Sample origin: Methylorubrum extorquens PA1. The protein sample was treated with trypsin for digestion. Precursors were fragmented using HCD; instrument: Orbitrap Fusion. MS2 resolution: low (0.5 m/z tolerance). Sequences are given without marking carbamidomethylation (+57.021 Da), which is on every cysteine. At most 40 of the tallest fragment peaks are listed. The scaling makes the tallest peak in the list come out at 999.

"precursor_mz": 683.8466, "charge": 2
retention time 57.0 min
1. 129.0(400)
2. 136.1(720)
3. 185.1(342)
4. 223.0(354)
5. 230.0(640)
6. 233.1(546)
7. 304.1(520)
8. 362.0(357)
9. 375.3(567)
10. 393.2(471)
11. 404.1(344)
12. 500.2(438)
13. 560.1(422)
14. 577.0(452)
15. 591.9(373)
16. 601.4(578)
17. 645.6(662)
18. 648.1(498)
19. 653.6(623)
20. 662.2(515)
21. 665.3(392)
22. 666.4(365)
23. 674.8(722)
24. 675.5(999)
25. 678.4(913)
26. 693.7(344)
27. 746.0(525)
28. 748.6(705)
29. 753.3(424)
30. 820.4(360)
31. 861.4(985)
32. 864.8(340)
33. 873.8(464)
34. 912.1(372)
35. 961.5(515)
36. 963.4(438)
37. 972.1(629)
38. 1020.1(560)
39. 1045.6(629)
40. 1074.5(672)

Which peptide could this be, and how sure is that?
YSAALDTVIEER
Est. probability: 0.99
Alternative assignments: none

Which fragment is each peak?
| m/z | ion |
|---|---|
| 223.0 | a2 |
| 233.1 | b2-18 |
| 304.1 | y2 |
| 393.2 | b4 |
| 645.6 | y5 |
| 674.8 | parent-18^2 |
| 861.4 | y7 |
| 1045.6 | y9 |

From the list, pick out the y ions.
y2, y5, y7 and y9.